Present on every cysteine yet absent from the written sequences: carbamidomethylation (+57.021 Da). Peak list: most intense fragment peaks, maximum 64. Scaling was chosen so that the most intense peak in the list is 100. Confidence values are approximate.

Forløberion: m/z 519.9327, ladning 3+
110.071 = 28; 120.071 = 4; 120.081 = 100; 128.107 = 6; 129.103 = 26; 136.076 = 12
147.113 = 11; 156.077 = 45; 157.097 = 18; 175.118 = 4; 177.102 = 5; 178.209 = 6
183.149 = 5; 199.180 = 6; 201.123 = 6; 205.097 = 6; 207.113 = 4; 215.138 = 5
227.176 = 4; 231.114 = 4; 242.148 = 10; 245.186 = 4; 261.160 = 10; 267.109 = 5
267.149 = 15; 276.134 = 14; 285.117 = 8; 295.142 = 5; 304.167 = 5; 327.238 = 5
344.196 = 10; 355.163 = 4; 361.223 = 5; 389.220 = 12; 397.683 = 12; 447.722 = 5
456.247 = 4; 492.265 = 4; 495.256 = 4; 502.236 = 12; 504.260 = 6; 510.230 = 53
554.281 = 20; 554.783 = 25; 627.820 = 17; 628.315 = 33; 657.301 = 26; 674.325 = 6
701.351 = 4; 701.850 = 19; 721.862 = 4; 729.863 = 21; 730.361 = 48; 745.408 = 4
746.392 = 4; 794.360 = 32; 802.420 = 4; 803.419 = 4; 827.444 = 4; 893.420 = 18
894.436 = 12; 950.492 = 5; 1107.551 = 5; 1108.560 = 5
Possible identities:
* VGFFTLVHFPQEH | confident
PTMs: none; Formula: C76H104N18O18; Calculated mass: 1556.7776 Da; Precursor error: -0.9 ppm; Intensity explained: 67%; Peptide ends: one end was not made by the enzyme; Order taken from the database: T5-L6, P10-Q11
Assignments:
110.07: imm(H)
120.08: imm(F)
129.10: a(2)
156.08: y(1)
157.10: b(2)
177.10: internal GF-CO
205.10: internal GF
215.14: internal TL
267.11: y(2)-H2O
267.15: internal FF-CO
285.12: y(2)
295.14: internal FF
304.17: b(3)
355.16: internal PQE
397.68: y(6) 2+
502.24: internal FPQE
510.23: y(4)
554.28: y(9) 2+
554.78: y(9) 2+ 13C
627.82: y(10) 2+
657.30: y(5)
701.35: y(11) 2+
701.85: b(12) 2+
729.86: y(12) 2+
794.36: y(6)
893.42: y(7)
894.44: y(7) 13C
1107.55: y(9)
1108.56: y(9) 13C

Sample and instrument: Sample conditions: run type: standard; material: synthetic tryptic peptide pool. Which instrument and fragmentation? Orbitrap Fusion ETD and HCD. The sample consists of synthetic peptides.